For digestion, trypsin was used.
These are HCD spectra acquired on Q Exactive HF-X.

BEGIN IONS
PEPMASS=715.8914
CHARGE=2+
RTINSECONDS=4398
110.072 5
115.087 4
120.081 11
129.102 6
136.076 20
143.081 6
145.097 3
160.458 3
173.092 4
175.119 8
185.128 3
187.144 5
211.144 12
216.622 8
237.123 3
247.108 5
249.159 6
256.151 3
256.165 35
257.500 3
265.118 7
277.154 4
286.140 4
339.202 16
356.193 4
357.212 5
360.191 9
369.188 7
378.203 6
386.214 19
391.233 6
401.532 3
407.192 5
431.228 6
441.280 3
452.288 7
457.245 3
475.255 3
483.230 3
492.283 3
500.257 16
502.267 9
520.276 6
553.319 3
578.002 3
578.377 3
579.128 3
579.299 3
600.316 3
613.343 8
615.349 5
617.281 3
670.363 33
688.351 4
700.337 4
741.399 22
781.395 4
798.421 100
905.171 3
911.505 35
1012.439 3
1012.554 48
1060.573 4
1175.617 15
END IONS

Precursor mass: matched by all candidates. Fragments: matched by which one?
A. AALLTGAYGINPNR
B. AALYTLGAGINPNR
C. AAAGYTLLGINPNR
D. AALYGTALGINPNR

AALYTLGAGINPNR (B).

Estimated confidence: 0.99
Peak annotations: 115.087 a2; 136.076 imm(Y); 143.081 b2; 175.119 y1; 185.128 AL internal; 237.123 YT-28 internal; 247.108 YT-18 internal; 249.159 LY-28 internal; 256.165 b3; 265.118 YT internal; 277.154 LY internal; 356.193 AGIN internal; 360.191 LYT-18 internal; 369.188 y3-17; 378.203 LYT internal; 386.214 y3; 483.230 y4-17; 492.283 a5; 500.257 y4; 502.267 b5-18; 520.276 b5; 613.343 y5; 615.349 b6-18; 670.363 y6; 741.399 y7; 781.395 y8-17; 798.421 y8; 911.505 y9; 1012.554 y10; 1175.617 y11